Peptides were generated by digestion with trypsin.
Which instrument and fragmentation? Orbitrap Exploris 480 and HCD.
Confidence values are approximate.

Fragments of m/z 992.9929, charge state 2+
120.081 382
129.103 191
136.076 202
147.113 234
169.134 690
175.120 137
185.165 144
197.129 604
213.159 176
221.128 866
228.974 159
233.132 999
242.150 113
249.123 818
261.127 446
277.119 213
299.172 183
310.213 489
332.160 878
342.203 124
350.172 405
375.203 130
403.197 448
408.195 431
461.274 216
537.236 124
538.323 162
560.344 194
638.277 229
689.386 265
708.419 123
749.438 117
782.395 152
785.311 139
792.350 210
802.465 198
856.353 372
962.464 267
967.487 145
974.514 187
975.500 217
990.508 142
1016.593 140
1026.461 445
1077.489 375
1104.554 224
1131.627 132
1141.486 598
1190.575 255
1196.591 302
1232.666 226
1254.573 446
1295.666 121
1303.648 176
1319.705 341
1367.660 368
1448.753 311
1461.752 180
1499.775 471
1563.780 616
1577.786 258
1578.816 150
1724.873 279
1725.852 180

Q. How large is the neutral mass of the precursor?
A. The calculation (m/z − 1.00728) × 2 returns 1983.971 Da.

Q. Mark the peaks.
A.
mz,ion
233.132,a2
197.129,b2-CH4SO
261.127,b2
408.195,b3
120.081,imm F
1319.705,y12
1448.753,y13
1724.873,y15
689.386,y6
1577.786,y14
147.113,y1
1232.666,y11
461.274,y4
802.465,y7
560.344,y5
129.103,y1-H2O
1016.593,y9
1131.627,y10
342.203,int. LEV
537.236,b4

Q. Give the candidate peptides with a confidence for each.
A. M[Oxidation]IFEESTDTLLEVNSLK
Estimated probability: 0.99
Likely interfering peptide: TFTAPVLIDGIAM[Oxidation]GSESMK, charge 2, m/z 992.49; its peaks: b2 249.123, b3 350.172, y6 638.277, y7 785.311, y8 856.353, y10 1026.461, y11 1141.486, y12 1254.573, y13 1367.660, y15 1563.780